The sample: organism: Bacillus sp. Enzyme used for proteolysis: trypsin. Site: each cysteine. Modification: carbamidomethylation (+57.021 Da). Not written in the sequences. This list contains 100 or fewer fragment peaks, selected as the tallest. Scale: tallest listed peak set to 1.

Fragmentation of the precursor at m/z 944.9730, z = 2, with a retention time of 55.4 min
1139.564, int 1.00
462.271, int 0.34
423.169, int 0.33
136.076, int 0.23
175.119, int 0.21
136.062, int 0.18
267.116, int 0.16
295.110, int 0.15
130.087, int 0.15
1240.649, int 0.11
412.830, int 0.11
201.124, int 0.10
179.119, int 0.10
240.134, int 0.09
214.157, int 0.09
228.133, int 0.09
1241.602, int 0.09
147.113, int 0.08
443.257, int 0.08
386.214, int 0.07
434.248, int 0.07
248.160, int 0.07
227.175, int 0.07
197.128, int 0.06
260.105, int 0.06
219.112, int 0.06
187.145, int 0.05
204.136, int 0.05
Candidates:
#1 YMQILTPDFVSAHPNR	0.90
Molecular formula: C85H129N23O24S | Precursor mass error: +0.7 ppm | Intensity explained: 54% | Backbone bonds with an ion: 5 of 15 | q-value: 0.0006 | Residues whose order the peaks leave open: Y1-M2, I4-T6, P7-H13, P14-N15
Matched peaks: 136.076 imm. Y; 175.119 y1; 227.175 int IL; 260.105 int MQ; 267.116 a2; 295.110 b2; 386.214 y3; 423.169 b3; 1139.564 y10